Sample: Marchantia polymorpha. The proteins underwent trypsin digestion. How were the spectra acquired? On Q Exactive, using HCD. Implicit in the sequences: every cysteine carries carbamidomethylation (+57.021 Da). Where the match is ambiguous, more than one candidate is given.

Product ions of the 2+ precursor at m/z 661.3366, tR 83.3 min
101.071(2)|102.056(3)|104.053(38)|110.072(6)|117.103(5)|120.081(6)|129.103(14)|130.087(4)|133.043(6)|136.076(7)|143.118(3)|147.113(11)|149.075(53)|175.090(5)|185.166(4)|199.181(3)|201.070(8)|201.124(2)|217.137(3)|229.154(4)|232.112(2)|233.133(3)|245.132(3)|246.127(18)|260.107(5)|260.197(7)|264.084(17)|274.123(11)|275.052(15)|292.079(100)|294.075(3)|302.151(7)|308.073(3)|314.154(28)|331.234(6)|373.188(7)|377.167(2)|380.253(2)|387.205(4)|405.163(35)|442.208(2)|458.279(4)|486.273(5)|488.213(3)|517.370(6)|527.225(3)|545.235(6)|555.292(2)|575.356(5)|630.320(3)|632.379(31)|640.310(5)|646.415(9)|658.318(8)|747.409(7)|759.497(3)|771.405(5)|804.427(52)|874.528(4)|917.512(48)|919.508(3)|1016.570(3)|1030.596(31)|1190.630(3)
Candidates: {"MCILGDGPFAIK": 0.99}
Modified residues: only the fixed ones
Theoretical neutral mass: 1320.6570 Da
Precursor error: +1.2 ppm
Intensity explained: 65%
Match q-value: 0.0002
Measured neutral mass: 1320.659 Da
Order taken from the database: P8-F9
Ions assigned:
147.113: y1
260.197: y2
331.234: y3
575.356: y5
632.379: y6
747.409: y7
804.427: y8
917.512: y9
1030.596: y10
1190.630: y11
292.079: b2
405.163: b3
129.103: y1-H2O
130.087: y1-NH3
264.084: a2
377.167: a3
246.127: int(CI-CO)
274.123: int(CI)
302.151: int(GPF)
373.188: int(GPFA)
387.205: int(CIL)
104.053: Imm-M
120.081: Imm-F
133.043: Imm-C(cam)